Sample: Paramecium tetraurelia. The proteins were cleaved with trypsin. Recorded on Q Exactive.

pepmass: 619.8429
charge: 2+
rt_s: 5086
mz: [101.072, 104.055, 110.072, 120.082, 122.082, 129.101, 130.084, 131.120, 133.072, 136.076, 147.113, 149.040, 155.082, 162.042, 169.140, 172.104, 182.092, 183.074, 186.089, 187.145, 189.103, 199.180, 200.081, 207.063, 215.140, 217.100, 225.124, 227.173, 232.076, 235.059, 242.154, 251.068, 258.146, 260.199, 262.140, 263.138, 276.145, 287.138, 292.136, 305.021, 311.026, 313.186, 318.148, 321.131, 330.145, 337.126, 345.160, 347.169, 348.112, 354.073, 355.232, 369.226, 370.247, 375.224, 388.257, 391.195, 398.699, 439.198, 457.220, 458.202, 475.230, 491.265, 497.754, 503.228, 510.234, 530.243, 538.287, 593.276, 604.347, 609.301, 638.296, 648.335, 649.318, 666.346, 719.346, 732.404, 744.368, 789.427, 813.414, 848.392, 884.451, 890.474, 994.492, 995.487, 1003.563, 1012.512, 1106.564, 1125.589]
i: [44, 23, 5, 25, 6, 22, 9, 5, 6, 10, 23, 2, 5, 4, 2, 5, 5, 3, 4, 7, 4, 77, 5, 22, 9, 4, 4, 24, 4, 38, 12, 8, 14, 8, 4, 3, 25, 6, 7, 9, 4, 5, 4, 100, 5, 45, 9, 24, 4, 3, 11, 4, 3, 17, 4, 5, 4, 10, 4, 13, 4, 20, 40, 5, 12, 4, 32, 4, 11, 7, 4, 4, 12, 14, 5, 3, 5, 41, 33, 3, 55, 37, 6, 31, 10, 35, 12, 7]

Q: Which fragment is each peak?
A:
y1 +K 147.11
y3 +VE 375.22
y4 +Y 538.29
y5 +Q 666.35
y6 +F 813.41
y7 +A 884.45
y8 +Q 1012.51
y9 +L 1125.59
b2 +LL 227.17
b3 +Q 355.23
y1-H2O 129.10
y1-NH3 130.08
y2-H2O 258.15
y5-H2O 648.34
y5-NH3 649.32
y6-NH3++ 398.70
y8-H2O 994.49
y8-NH3 995.49
y8-H2O++ 497.75
a2 199.18
LQA internal 313.19
QAF internal 347.17
QYV internal 391.20
FQY internal 439.20
QAFQ internal 475.23
AFQY internal 510.23
imm. Q 101.07
imm. F 120.08
imm. Y 136.08

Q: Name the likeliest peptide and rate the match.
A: LLQAFQYVEK [99%]

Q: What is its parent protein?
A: thioredoxin-dependent peroxiredoxin (GSPATT00025118001, A0EAR7), residues 158 to 167.

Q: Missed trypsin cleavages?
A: Missed sites: 0.